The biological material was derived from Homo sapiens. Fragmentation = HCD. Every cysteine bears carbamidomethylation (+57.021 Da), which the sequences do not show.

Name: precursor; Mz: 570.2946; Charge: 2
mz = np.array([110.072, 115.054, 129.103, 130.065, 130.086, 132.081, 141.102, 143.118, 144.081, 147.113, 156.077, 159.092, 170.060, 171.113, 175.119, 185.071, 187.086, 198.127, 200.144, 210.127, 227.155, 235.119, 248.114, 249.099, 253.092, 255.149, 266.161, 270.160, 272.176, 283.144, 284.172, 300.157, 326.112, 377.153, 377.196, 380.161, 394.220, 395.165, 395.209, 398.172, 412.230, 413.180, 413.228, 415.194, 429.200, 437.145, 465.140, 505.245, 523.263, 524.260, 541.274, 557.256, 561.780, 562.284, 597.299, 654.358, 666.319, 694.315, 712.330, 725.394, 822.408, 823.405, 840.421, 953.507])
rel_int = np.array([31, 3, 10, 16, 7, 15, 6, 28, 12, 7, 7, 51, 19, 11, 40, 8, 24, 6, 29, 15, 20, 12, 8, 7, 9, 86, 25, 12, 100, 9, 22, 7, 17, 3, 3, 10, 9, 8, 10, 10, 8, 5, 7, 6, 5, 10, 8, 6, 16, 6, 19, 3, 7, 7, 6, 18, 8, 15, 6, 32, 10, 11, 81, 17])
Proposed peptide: WIDAIEQHK
Confidence: 99%
PTMs: none
Calculated monoisotopic mass: 1138.5771 Da
Explained intensity: 49%
Bond coverage: 8 of 8
Protein match: Ceramide transfer protein (CERT1, Q9Y5P4)
Species: Homo sapiens
Order not fixed by the main ion series: none
Peak annotations: 110.072 immonium H | 129.103 y1-H2O | 130.086 y1-NH3 | 147.113 y1 | 159.092 immonium W | 266.161 y2-H2O | 272.176 a2 | 284.172 y2 | 300.157 internal IDA | 394.220 y3-H2O | 395.165 internal EQH | 412.230 y3 | 415.194 b3 | 429.200 internal DAIE | 523.263 y4-H2O | 541.274 y4 | 561.780 precursor-NH3^2+ | 562.284 precursor-NH3^2+ isotope | 654.358 y5 | 725.394 y6 | 822.408 y7-H2O | 823.405 y7-H2O isotope | 840.421 y7 | 953.507 y8